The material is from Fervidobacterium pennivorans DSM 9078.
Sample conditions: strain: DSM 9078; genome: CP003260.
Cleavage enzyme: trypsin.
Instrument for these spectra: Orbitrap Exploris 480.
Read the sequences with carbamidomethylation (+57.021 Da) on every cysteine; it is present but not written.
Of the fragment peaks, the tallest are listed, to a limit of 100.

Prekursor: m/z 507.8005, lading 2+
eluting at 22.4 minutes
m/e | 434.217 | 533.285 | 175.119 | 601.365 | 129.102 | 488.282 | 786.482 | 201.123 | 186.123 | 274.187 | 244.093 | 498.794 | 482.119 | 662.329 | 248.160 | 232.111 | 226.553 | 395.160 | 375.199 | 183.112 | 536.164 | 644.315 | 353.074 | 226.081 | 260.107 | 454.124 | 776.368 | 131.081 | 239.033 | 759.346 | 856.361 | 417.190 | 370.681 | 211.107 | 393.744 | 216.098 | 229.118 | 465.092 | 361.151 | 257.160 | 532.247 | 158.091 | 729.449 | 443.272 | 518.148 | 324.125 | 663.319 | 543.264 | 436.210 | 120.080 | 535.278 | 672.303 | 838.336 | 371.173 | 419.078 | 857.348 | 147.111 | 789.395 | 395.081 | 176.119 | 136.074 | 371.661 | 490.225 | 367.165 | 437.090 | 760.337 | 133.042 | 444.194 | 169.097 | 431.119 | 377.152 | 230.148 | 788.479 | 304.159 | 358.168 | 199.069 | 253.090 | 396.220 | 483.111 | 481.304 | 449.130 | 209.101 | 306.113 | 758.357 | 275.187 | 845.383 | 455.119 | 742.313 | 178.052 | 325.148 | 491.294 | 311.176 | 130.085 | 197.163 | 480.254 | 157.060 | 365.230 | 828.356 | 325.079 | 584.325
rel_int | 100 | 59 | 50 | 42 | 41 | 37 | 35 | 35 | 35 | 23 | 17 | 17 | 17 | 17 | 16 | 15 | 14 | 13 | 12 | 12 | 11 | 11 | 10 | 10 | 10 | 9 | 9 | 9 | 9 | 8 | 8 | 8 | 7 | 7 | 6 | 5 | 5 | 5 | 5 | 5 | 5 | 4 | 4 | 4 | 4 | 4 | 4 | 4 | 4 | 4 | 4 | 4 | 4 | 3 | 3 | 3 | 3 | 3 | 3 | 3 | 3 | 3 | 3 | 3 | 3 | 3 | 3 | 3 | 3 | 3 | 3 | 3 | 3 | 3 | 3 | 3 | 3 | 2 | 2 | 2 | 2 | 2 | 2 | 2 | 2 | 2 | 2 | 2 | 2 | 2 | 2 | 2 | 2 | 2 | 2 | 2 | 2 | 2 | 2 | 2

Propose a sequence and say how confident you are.
EVGKIIAER [firm]

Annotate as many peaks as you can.
y1-NH3 at 158.091 | y1 at 175.119 | a2 at 201.123 | b2-H2O at 211.107 | b2 at 229.118 | y2 at 304.159 | y3-NH3 at 358.168 | y6 2+ at 365.230 | y3 at 375.199 | y7 2+ at 393.744 | b4-H2O at 396.220 | y4 at 488.282 | precursor-H2O 2+ at 498.794 | y5 at 601.365 | y7 at 786.482

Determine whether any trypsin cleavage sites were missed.
Cleavage did not occur after K4; the total is 1.

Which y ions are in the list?
y1, y2, y3, y4, y5, y6 and y7.

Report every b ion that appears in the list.
b2.